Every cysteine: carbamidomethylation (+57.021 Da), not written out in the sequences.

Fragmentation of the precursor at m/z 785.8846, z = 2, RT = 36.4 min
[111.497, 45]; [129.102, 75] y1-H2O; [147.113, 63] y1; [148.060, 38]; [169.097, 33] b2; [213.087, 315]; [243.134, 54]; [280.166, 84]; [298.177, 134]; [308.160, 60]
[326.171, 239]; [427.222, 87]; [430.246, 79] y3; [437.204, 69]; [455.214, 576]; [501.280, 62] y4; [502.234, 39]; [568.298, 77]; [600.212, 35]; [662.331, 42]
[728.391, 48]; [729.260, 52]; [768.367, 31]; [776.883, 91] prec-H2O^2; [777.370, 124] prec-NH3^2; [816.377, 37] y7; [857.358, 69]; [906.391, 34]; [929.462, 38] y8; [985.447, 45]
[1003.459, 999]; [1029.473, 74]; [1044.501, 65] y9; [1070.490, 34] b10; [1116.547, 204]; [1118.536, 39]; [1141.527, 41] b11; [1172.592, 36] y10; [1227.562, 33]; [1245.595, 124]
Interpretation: PATEKDLAEDAPWK
Probability correct: 90%
PTMs: none | Formula: C70H107N17O24 | Calculated monoisotopic mass: 1569.7675 Da | Explained intensity: 18% | Bond coverage: 8 of 13 | Protein: Filamin-A (Flna, Q8BTM8) | Position in protein: 29-42 | Peptide ends: one end was not made by the enzyme | Order not fixed by the main ion series: P1-A2, T3-E4, A8-D10, P12-W13

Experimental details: The sample originates from Mus musculus. Experimental condition: material: primary myoblasts; genotype: floxed control (Tnf flox); time: 2 days differentiation; extract: cytoplasmic protein fraction. Enzyme: trypsin. The fragmentation method was HCD, and the measurements were made on Orbitrap Exploris 480.